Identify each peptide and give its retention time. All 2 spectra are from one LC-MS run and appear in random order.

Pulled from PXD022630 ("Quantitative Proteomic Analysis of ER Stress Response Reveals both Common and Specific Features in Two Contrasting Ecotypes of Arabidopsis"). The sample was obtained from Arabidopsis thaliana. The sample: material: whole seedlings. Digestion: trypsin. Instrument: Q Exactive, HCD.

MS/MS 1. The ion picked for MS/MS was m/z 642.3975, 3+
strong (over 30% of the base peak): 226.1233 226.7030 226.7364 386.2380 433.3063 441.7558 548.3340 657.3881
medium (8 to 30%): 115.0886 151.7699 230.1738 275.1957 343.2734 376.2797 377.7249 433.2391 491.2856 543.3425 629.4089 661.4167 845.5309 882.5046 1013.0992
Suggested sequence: (tmt)-IAENPQVVALLDGK(tmt)
Match confidence: confident
Fragment matches:
226.1233 internal PQ
230.1738 whole tag
376.2797 y1
433.3063 y2
543.3425 b3
548.3340 y3
657.3881 b4
661.4167 y4
845.5309 y6
882.5046 b6
Retention time: 39.8 min

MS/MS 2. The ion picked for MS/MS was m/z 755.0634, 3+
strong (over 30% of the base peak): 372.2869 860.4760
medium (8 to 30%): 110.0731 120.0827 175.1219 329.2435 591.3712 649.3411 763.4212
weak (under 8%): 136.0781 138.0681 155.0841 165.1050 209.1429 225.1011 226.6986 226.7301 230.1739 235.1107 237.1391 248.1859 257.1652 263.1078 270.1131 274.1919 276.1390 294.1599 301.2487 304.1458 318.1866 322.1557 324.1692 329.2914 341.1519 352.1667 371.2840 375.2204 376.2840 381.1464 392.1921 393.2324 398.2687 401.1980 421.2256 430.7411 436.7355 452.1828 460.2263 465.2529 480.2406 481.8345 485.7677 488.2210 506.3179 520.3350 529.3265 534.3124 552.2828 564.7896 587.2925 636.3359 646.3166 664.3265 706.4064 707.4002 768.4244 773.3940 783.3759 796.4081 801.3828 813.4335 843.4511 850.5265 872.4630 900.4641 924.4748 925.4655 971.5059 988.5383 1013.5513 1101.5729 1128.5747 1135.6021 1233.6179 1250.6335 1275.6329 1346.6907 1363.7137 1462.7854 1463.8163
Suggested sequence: (tmt)-VC(triox)PSHVLDFQPGDAFVVR
Match confidence: probable
Fragment matches:
110.0731 Imm-H
120.0827 Imm-F
155.0841 internal PG
175.1219 y1
209.1429 internal HV-CO
225.1011 internal SH
230.1739 whole tag
235.1107 internal DF-CO
237.1391 internal HV
257.1652 y2-NH3
263.1078 internal DF
270.1131 internal PGD
274.1919 y2
276.1390 internal FQ
301.2487 a1
304.1458 internal PSH-H2O
318.1866 internal AFV
322.1557 internal PSH
324.1692 internal SHV
329.2435 b1
341.1519 internal PGDA
392.1921 b5-H2O^2
401.1980 b5^2
421.2256 internal PSHV
430.7411 y8^2
465.2529 internal HVLD
480.2406 b2
485.7677 y9-H2O^2
488.2210 internal DFQP
520.3350 y4
534.3124 internal PSHVL
564.7896 b8^2
587.2925 internal PGDAFV
591.3712 y5
636.3359 a4
646.3166 b4-H2O
649.3411 internal PSHVLD
664.3265 b4
706.4064 y6
707.4002 y6 isotope
763.4212 y7
773.3940 a5
783.3759 b5-H2O
801.3828 b5
843.4511 y8-NH3
860.4760 y8
872.4630 a6
900.4641 b6
971.5059 y9-NH3
988.5383 y9
1013.5513 b7
1128.5747 b8
1135.6021 y10
1233.6179 y11-NH3
1250.6335 y11
1275.6329 b9
1346.6907 y12-NH3
1363.7137 y12
1462.7854 y13
Retention time: 44.9 min